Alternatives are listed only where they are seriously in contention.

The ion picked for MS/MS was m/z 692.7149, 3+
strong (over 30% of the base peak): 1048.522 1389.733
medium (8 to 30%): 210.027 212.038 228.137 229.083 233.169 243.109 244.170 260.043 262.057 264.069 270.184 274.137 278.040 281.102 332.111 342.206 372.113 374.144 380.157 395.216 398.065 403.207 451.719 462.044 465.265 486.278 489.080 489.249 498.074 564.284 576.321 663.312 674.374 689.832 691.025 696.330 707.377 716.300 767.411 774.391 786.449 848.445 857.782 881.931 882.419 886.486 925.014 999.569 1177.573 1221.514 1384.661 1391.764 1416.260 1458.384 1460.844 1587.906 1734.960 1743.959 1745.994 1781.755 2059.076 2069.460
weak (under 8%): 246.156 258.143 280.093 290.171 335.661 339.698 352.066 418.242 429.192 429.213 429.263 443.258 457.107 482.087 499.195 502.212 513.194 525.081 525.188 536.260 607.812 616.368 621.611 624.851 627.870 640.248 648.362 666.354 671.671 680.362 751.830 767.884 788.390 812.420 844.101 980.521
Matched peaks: y13 at 1587.906 | y15 2+ +NF at 925.014 | b2 +VQ at 228.137 | b4 +NF at 489.249 | y16-NH3 2+ at 980.521
Shortlist:
  VQNFQLPNWSKYPTILK (0.60)
  something else (0.40)
Precursor neutral mass: 2075.123 Da

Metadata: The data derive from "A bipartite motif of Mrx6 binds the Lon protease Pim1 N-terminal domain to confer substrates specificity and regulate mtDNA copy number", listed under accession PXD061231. This one is from Saccharomyces cerevisiae. The sample: material: mitochondria. Digestion was done with trypsin. Data were collected on impact II. Peaks come from MaxQuant's processed lists, in which most multiply charged fragments are given as 1+.